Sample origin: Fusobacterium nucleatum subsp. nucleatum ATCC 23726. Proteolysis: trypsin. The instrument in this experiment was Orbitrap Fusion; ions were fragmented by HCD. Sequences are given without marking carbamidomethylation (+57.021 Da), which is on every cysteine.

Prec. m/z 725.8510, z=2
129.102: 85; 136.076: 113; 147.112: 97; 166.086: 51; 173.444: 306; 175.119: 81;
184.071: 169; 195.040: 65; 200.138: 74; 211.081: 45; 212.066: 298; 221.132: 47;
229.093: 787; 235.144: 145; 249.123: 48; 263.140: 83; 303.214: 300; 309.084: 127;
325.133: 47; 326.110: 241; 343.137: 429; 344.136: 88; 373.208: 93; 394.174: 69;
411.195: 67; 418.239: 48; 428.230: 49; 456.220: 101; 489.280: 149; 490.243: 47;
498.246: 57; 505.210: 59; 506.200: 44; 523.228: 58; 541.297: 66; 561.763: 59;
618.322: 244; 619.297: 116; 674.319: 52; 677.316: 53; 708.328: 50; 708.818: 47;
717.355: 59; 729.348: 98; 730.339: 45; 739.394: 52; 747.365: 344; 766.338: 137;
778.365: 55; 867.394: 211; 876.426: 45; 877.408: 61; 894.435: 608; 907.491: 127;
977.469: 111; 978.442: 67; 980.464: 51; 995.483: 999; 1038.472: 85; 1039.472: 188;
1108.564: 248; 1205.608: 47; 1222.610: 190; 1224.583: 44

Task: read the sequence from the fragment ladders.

The precursor m/z of 725.8510 at charge 2+ translates to a neutral mass of 1449.687 Da.

The y ladder begins at 19.018 (water plus a proton) and is read from the C-terminus:
y1 147.112: +128.094 = K
y2 303.214: +156.102 = R
y3 418.239: +115.025 = D
y4 489.280: +71.041 = A
y5 618.322: +129.042 = E
y6 747.365: +129.043 = E
y7 894.435: +147.070 = F
y8 995.483: +101.048 = T
y9 1108.564: +113.081 = L/I
y10 1222.610: +114.046 = N
What remains between the final y ion and the whole peptide (MH+)? 228.08 = maybe M + P, or N + N; order not shown

b ladder as read from the N-terminus, with a proton (1.007) as the base:
b2 229.093: +228.086 = maybe M + P, or N + N; order not shown
b3 343.137: +114.044 = N
b4 456.220: +113.083 = L/I

These steps get as far as [228.086]NLTFEEADRK, leaving the gaps open. I and L are not distinguished.

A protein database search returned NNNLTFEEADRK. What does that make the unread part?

NN accounts for the 228.086 gap (calc. 228.086).
The whole peptide comes to 1449.685 Da, against 1449.687 measured.

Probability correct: 0.99
Fragment matches:
- y8, 995.483
- b2, 229.093
- y7, 894.435
- b3, 343.137
- y6, 747.365
- y2, 303.214
- b2-NH3, 212.066
- y9, 1108.564
- y5, 618.322
- b3-NH3, 326.110
- y10, 1222.610
- y4, 489.280
- y8-H2O, 977.469
- b4, 456.220
- y6-H2O, 729.348
- y1, 147.112
- y1-H2O, 129.102
- y7-NH3, 877.408
- y8²⁺, 498.246
- internal-TF, 249.123
- y3, 418.239
- y6-NH3, 730.339
- y7-H2O, 876.426
- b2-H2O, 211.081